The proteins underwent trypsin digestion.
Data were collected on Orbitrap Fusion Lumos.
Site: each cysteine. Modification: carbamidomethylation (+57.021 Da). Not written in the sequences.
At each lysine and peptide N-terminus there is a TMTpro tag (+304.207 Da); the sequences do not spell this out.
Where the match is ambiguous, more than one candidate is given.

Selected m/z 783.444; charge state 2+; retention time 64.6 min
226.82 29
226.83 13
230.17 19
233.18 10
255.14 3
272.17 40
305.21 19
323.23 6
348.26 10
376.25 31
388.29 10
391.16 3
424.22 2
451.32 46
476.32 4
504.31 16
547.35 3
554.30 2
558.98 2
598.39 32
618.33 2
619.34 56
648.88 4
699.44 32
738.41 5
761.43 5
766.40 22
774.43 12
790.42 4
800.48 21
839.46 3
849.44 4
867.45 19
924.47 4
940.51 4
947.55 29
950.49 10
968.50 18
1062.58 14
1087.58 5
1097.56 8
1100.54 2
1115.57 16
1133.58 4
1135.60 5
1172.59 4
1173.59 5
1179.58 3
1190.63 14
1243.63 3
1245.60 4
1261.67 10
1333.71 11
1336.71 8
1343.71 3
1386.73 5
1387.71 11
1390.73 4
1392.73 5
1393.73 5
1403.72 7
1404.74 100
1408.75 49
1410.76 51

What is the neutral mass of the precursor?
(m/z − 1.00728) × 2 = 1564.873 Da.

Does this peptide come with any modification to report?
Modifications to report: none.

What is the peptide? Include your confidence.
{"AQDFTTFK": "99%"}

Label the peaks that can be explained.
451.32 y1; 598.39 y2; 699.44 y3; 800.48 y4; 947.55 y5; 1062.58 y6; 1190.63 y7; 376.25 b1; 504.31 b2; 619.34 b3; 766.40 b4; 867.45 b5; 968.50 b6; 1115.57 b7; 849.44 b5-H2O; 950.49 b6-H2O; 1097.56 b7-H2O; 348.26 a1; 476.32 a2; 738.41 a4; 839.46 a5; 1087.58 a7; 774.43 p-H2O++; 391.16 internal QDF; 305.21 whole tag

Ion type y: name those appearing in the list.
y1, y2, y3, y4, y5, y6 and y7.

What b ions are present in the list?
b1, b2, b3, b4, b5, b6 and b7.